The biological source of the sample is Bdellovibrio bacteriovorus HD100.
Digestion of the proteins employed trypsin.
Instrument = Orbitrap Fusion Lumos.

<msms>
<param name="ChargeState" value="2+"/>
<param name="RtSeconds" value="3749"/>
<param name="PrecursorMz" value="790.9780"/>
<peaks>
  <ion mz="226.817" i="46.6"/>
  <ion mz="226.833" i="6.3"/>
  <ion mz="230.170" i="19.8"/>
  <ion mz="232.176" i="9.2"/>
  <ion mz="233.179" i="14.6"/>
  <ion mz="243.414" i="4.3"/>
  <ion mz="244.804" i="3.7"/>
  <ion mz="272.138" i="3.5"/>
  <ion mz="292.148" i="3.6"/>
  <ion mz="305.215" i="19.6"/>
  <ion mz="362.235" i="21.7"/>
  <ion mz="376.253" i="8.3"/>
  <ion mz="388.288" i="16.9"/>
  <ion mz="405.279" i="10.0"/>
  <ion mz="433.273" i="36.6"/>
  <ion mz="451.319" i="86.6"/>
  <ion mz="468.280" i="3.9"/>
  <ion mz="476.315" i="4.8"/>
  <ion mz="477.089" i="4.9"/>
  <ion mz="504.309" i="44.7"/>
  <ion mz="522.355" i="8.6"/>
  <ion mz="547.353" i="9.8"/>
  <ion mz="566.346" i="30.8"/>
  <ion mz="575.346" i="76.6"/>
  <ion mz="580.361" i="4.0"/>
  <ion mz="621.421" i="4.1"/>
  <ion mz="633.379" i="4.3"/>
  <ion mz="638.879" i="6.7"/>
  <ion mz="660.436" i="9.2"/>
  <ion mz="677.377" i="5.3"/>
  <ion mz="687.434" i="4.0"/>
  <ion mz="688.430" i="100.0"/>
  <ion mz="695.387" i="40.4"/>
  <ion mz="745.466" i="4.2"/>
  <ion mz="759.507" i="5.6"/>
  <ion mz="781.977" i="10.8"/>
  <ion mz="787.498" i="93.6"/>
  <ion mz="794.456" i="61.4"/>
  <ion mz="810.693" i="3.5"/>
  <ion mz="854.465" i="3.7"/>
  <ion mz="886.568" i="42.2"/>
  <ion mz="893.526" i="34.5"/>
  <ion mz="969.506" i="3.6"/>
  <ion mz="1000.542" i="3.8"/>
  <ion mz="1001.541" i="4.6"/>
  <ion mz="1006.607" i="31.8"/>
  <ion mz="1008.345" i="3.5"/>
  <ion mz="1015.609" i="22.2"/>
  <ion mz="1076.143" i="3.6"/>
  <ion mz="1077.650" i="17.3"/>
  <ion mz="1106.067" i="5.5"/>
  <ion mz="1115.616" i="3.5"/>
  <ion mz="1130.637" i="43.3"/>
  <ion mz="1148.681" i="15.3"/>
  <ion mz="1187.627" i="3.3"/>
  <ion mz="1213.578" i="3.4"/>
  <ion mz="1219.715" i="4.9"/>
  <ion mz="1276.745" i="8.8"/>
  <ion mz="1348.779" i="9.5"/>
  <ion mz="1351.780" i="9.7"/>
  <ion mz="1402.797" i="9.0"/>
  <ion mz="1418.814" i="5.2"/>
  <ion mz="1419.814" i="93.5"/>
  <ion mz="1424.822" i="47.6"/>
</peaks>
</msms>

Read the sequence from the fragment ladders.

At charge 2+, a precursor m/z of 790.9780 gives a neutral mass of 1579.941 Da.

y ladder from the C-terminus, baseline water + proton = 19.018:
y1 451.319: +432.301 = K(+304.21)
y2 566.346: +115.027 = D
y3 695.387: +129.041 = E
y4 794.456: +99.069 = V
y5 893.526: +99.070 = V
y6 1006.607: +113.081 = L/I
y7 1077.650: +71.043 = A
y8 1148.681: +71.031 = A
y9 1219.715: +71.034 = A
Final y -> MH+: 361.23 = G with the terminal +304.21

b ions in order from the N-terminus, measured from a proton (1.007):
b1 362.235: +361.228 = G with the terminal +304.21
b2 433.273: +71.038 = A
b3 504.309: +71.036 = A
b4 575.346: +71.037 = A
b5 688.430: +113.084 = L/I
b6 787.498: +99.068 = V
b7 886.568: +99.070 = V
b8 1015.609: +129.041 = E
b9 1130.637: +115.028 = D
MH+ minus water minus the last b ion: 432.30 = K(+304.21)

Record: peptide [TMTpro]-GAAALVVEDK[TMTpro], matched; mass 1579.943 Da, calculated. Note that the steps do not separate L from I.

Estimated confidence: 0.99
Peak assignments:
- 305.215: whole tag
- 362.235: b1+
- 405.279: a2+
- 433.273: b2+
- 451.319: y1+
- 476.315: a3+
- 504.309: b3+
- 547.353: a4+
- 566.346: y2+
- 575.346: b4+
- 660.436: a5+
- 677.377: y3-H2O+
- 688.430: b5+
- 695.387: y3+
- 759.507: a6+
- 781.977: parent-H2O++
- 787.498: b6+
- 794.456: y4+
- 886.568: b7+
- 893.526: y5+
- 1006.607: y6+
- 1015.609: b8+
- 1077.650: y7+
- 1130.637: b9+
- 1148.681: y8+
- 1219.715: y9+